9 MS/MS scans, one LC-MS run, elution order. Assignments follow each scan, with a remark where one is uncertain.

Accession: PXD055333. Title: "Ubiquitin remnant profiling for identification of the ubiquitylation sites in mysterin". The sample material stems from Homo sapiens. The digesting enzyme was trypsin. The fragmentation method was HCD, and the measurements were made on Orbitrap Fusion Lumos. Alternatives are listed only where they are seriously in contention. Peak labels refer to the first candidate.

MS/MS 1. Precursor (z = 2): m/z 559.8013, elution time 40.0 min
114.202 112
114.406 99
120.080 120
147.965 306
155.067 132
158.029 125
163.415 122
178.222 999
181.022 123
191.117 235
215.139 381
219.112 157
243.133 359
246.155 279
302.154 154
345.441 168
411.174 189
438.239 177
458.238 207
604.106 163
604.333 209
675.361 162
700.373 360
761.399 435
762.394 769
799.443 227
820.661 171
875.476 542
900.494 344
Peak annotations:
- imm F, 120.080
- a2, 191.117
- b2, 219.112
- b3-H2O, 302.154
- y4, 458.238
- y5, 700.373
- y6, 799.443
- y7, 900.494
Suggested sequence: AFTVK(+114.04)PEGR - 0.99

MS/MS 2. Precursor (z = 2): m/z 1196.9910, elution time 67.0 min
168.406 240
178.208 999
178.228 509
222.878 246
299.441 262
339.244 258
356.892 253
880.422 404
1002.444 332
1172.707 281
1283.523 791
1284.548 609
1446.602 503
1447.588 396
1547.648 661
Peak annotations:
- y8, 880.422
- y12, 1283.523
- y13, 1446.602
- y14, 1547.648
Suggested sequence: (+42.01)-MDGEEK(+114.04)TYGGC(+57.02)EGPDAMYVK - 0.60

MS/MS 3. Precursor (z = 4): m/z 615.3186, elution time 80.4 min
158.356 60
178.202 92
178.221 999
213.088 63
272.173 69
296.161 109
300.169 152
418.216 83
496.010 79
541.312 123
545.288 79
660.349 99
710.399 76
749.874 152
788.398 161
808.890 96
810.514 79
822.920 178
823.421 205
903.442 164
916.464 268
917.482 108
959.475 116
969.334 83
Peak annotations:
- a2, 272.173
- b2, 300.169
- b4, 541.312
- y8++, 545.288
- y14++, 822.920
- y14++ M+1, 823.421
- y16++, 959.475
Suggested sequence: IWLQLC(+57.02)GAQEAVHSAK(+114.04)EYIK - 0.50; or IWLQLC(+57.02)GAQEAVHSAKEYIK(+114.04) - 0.10
The peaks do not settle the modification site.

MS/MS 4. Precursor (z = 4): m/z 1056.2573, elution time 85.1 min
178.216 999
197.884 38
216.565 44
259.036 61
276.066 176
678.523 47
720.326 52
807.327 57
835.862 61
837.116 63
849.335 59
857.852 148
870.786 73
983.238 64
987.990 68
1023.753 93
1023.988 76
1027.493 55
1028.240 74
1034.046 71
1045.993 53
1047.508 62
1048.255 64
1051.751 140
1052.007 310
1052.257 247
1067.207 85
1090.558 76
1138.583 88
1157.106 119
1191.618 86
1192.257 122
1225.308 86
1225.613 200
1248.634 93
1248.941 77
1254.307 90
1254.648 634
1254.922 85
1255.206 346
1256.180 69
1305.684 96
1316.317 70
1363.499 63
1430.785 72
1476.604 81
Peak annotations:
- b2, 276.066
- b13++, 807.327
- b14++, 857.852
- y34++++, 1027.493
- y17++, 1034.046
- parent-H2O++++, 1051.751
- parent-NH3++++, 1052.007
- parent-NH3++++ M+1, 1052.257
- y9, 1090.558
- y30+++, 1191.618
- y32+++, 1254.307
- y21++, 1254.648
- y33+++, 1316.317
- b11, 1363.499
- b12, 1476.604
Suggested sequence: DC(+57.02)WSTC(+57.02)TLSHDIHTPVNMQVLK(+114.04)SHGLFGLNENQLR - 0.90

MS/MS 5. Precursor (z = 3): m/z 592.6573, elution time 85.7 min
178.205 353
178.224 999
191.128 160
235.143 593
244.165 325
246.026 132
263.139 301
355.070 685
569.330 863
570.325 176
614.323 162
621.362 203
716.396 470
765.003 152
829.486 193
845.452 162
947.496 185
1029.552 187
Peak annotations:
- a2, 235.143
- y2, 244.165
- b2, 263.139
- y5, 569.330
- y6, 716.396
- y7, 829.486
- b7, 947.496
- y9, 1029.552
Suggested sequence: YVEK(+114.04)LEALFPDLPK - 0.90

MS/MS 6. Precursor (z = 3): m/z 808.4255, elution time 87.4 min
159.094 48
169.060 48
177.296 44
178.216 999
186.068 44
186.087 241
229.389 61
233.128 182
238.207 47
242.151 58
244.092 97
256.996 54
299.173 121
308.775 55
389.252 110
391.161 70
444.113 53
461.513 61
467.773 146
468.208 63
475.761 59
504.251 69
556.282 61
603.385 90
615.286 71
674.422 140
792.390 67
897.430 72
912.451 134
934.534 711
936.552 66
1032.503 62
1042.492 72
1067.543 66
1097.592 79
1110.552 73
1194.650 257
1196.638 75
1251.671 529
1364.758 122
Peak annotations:
- b2-NH3, 169.060
- b2, 186.087
- int LQ, 242.151
- int DQ, 244.092
- b3, 299.173
- y2, 389.252
- int DQF, 391.161
- y7++, 467.773
- b5, 556.282
- y4, 603.385
- y5, 674.422
- b8, 912.451
- y7, 934.534
- b9-NH3, 1042.492
- y8, 1097.592
- y9, 1194.650
- y10, 1251.671
- y11, 1364.758
Suggested sequence: ANLQELDQFLGPYPYATLK(+114.04)K - 0.95

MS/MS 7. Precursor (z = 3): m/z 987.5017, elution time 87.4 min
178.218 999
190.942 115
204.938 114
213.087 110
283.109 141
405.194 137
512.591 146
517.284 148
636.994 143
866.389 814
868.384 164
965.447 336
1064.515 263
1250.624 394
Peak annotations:
- b2-H2O, 213.087
- y3, 405.194
- y8, 965.447
- y9, 1064.515
- y11, 1250.624
Suggested sequence: ETLPSIWDSPTK(+114.04)QLSVVVPSYNEEK - 0.60

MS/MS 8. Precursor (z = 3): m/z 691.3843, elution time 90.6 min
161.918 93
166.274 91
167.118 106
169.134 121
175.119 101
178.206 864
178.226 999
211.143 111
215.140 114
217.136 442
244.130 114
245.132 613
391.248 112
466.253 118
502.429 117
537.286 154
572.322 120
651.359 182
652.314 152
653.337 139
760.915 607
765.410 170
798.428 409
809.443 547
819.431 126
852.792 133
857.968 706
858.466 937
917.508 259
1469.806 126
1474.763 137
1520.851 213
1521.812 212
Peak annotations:
- y1, 175.119
- int LP, 211.143
- int LT, 215.140
- a2, 217.136
- int SGV, 244.130
- b2, 245.132
- y4, 651.359
- y13++, 760.915
- y5, 798.428
- y14++, 809.443
- y15++, 857.968
- y15++ M+1, 858.466
Suggested sequence: LMLPPPPLTASGVFSK(+114.04)FR - 0.90

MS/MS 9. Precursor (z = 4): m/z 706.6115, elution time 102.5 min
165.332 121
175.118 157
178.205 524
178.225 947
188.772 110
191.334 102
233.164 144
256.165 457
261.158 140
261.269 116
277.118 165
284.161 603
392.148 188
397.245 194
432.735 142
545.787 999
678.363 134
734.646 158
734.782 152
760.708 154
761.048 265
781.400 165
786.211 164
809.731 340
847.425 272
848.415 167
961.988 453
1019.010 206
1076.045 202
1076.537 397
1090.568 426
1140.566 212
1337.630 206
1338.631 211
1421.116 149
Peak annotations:
- y1, 175.118
- int LF-CO, 233.164
- a3, 256.165
- int LF, 261.158
- int FE, 277.118
- b3, 284.161
- int FED, 392.148
- b4, 397.245
- y6++, 432.735
- y8++, 545.787
- y18+++, 760.708
- y18+++ M+1, 761.048
- y12++, 781.400
- y19+++, 809.731
- y20+++, 847.425
- y15++, 961.988
- y17++, 1076.045
- y8, 1090.568
- y18++, 1140.566
Suggested sequence: (+42.01)-AGILFEDIFDVKDIDPEGK(+114.04)KFDR - 0.55; or (+42.01)-AGILFEDIFDVKDIDPEGKK(+114.04)FDR - 0.35
The peaks do not settle the modification site.